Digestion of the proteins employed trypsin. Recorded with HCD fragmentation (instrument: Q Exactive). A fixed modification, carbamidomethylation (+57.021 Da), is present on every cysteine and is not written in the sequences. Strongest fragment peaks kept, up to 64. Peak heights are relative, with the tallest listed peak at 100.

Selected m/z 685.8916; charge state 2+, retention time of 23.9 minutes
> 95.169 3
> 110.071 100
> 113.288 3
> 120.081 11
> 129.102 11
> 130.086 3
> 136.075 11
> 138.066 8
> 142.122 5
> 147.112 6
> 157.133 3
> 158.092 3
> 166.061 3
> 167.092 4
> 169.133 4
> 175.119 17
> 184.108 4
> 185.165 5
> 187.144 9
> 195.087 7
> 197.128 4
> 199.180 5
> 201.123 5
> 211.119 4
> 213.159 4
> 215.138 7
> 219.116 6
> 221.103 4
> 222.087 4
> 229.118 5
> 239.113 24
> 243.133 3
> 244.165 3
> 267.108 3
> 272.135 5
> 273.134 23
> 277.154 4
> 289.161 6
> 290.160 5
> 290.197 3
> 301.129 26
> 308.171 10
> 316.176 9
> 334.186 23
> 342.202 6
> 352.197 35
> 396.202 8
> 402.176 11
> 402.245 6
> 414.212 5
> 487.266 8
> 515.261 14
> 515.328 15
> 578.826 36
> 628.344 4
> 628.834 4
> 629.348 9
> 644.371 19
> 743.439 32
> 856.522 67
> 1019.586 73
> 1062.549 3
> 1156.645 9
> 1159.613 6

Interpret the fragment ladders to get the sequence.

The 2+ precursor at m/z 685.8916 corresponds to a neutral mass of 1369.769 Da.

From a start of water plus a proton (19.018), the y ions read from the C-terminal end:
y1 175.119: +156.101 = R
y2 289.161: +114.042 = N
y3 402.245: +113.084 = L/I
y4 515.328: +113.083 = L/I
y5 644.371: +129.043 = E
y6 743.439: +99.068 = V
y7 856.522: +113.083 = L/I
y8 1019.586: +163.064 = Y
y9 1156.645: +137.059 = H
MH+ - last y ion: 214.13 = a gap consistent with L/I + T

b series | from N-terminus | start H+ (1.007):
b2 215.138: +214.131 = a gap consistent with L/I + T
b3 352.197: +137.059 = H
b4 515.261: +163.064 = Y
b5 628.344: +113.083 = L/I

These singly charged ions give only part of the sequence: [214.131 Da]HYLVELLNR. Each L may be isoleucine.

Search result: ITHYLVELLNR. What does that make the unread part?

Gap 214.131 -> IT (214.132)
Total: 1369.772 Da calculated, 1369.769 Da from the precursor.

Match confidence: 99%
Interpreted peaks: 110.071 = immonium H; 1019.586 = y8; 856.522 = y7; 578.826 = y9++; 352.197 = b3; 743.439 = y6; 301.129 = internal HY; 239.113 = internal TH; 334.186 = b3-H2O; 273.134 = internal HY-CO; 644.371 = y5; 175.119 = y1; 515.328 = y4; 515.261 = b4; 136.075 = immonium Y; 402.176 = internal THY; 187.144 = a2; 629.348 = y10++; 1156.645 = y9; 487.266 = a4; 215.138 = b2; 402.245 = y3; 342.202 = internal LVE; 289.161 = y2; 272.135 = y2-NH3; 185.165 = internal LV-CO; 229.118 = internal VE; 201.123 = internal VE-CO; 414.212 = internal HYL; 197.128 = b2-H2O; 221.103 = internal TH-H2O; 628.344 = b5; 211.119 = internal TH-CO; 213.159 = internal LV; 277.154 = internal YL; 243.133 = internal EL; 158.092 = y1-NH3